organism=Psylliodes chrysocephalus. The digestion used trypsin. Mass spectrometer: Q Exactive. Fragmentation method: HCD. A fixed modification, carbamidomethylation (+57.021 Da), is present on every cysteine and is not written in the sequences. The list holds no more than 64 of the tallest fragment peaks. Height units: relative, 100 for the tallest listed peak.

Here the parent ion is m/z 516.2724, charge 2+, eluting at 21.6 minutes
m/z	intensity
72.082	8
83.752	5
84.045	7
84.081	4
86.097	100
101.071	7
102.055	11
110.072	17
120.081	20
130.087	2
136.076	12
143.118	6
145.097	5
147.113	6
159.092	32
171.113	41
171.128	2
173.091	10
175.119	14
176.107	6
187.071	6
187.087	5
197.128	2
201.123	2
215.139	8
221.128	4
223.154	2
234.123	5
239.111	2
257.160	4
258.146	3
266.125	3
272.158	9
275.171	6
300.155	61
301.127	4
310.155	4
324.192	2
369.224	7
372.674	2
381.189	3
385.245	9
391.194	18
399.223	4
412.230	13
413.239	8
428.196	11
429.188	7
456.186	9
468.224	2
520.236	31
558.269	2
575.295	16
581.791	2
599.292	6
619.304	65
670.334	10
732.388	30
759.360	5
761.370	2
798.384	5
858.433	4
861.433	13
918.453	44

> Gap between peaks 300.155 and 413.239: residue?
The peaks are 113.084 apart, matching leucine or isoleucine (L/I) with residue mass 113.084.

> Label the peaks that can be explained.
{"imm. L/I": 86.097, "y5": 619.304, "b3": 300.155, "y8": 918.453, "b2": 171.113, "y4": 520.236, "y6": 732.388, "y3": 391.194, "y1": 175.119, "y7": 861.433, "imm. E": 102.055, "a4": 385.245, "a3": 272.158, "imm. V": 72.082, "b4": 413.239, "imm. E-H2O": 84.045, "a2": 143.118, "int. GE": 187.071, "y5²⁺": 310.155, "int. GEIV": 399.223}

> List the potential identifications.
IGEIVESER, 99%

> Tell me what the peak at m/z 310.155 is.
It is y5²⁺ at m/z 310.155: the last 5 residues (VESER), charge 2+.

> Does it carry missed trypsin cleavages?
It has none.